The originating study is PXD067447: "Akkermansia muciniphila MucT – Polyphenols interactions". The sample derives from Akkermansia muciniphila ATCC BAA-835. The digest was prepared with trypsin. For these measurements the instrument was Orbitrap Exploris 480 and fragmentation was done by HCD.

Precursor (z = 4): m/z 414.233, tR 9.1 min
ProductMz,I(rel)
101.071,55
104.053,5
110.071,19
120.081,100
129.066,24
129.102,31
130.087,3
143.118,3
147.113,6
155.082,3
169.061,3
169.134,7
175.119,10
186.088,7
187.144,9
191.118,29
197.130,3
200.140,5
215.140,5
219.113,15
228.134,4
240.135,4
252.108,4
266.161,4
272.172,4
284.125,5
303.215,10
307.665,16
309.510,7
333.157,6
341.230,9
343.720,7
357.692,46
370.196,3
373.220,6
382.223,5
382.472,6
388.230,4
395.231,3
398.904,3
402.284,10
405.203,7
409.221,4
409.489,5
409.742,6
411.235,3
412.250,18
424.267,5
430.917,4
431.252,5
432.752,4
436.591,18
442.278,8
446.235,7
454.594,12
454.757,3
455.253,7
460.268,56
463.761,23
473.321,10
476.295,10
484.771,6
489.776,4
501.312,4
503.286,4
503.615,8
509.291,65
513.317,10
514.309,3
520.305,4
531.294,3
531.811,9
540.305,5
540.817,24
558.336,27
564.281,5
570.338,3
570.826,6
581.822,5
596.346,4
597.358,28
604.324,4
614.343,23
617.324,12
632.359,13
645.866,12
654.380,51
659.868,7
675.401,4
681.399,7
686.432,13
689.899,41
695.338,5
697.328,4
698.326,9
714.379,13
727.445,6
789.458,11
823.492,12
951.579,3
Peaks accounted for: 120.081 (immonium F) | 509.291 (y13³⁺) | 460.268 (y12³⁺) | 101.071 (a2) | 654.380 (y11²⁺) | 689.899 (y12²⁺) | 191.118 (int(AF-CO)) | 597.358 (y10²⁺) | 558.336 (y5) | 540.817 (y9²⁺) | 129.066 (b2) | 110.071 (immonium H) | 436.591 (y11³⁺) | 412.250 (y7²⁺) | 219.113 (int(AF)) | 686.432 (y6) | 823.492 (y7) | 645.866 (y11-NH3²⁺) | 476.295 (y8²⁺) | 175.119 (y1) | 531.811 (y9-H2O²⁺) | 186.088 (int(AN)) | 343.720 (y6²⁺) | 373.220 (y3) | 333.157 (int(FAN)) | 382.472 (y13⁴⁺ isotope) | 382.223 (y13⁴⁺) | 200.140 (int(NL-CO)) | 501.312 (y4) | 272.172 (y2) | 228.134 (int(NL)) | 266.161 (int(KH)) | 951.579 (y8)
Best candidate: GAFANLEKHKGKTPR
Match confidence: fairly confident
Other contenders: none found
Modified residues: none
Chemical formula: C73H120N24O20
Matched intensity: 58%
Neutral mass: 1652.903 Da
Stretches of unproven order: G1-A2
Probably co-isolated: RLATATIHNTTAVKR (4+), giving 303.215 (y2) | 341.230 (b3) | 402.284 (y3) | 442.278 (b4) | 473.321 (y4) | 513.317 (b5) | 727.445 (b7) | 789.458 (y7)